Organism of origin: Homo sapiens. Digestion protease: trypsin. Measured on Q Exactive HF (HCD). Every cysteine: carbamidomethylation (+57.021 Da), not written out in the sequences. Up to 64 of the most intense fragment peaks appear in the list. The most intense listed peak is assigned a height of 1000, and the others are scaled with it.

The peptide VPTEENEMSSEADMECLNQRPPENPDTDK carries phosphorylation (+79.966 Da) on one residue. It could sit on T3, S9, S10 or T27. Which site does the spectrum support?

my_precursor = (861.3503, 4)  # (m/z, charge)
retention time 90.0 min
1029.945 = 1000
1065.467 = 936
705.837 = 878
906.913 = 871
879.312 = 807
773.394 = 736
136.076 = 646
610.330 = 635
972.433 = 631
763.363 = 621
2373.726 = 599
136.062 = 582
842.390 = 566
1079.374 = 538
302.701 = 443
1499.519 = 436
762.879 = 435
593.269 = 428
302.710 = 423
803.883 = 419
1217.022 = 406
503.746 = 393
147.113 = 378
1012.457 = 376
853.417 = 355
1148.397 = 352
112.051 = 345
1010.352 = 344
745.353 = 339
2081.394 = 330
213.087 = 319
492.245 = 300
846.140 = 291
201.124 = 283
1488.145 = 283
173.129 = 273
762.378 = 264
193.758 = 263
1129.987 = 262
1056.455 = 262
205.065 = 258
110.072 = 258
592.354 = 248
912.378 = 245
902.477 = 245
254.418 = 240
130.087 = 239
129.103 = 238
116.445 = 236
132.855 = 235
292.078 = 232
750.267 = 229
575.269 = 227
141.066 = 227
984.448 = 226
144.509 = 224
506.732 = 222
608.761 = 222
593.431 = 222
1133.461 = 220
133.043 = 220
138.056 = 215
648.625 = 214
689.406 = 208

T3 accounts for b7 at 879.312, b8 at 1010.352 and y21^2 at 1217.022, which S9 cannot do. b7 at 879.312, b8 at 1010.352 and y21^2 at 1217.022 will fit T3 but will not fit S10. The site that agrees with y12^2 at 705.837, y17^2 at 1029.945 and y18^2 at 1065.467 is T3 and not T27. T3 is the site: VPT(ph)EENEMSSEADMECLNQRPPENPDTDK.

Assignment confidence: 0.98
Labelled peaks:
129.103	y1-H2O
130.087	y1-NH3
133.043	Imm-C(cam)
147.113	y1
213.087	internal PD
506.732	y9^2
575.269	y5
648.625	y16^3
705.837	y12^2
750.267	b6
762.378	y13^2
762.879	y13^2 isotope
842.390	y14^2
879.312	b7
906.913	y15^2
912.378	b8-H3PO4
972.433	y16^2
1010.352	b8
1012.457	y9
1029.945	y17^2
1056.455	y18-H2O^2
1065.467	y18^2
1079.374	b9-H2O
1129.987	y19^2
1217.022	y21^2
1499.519	b13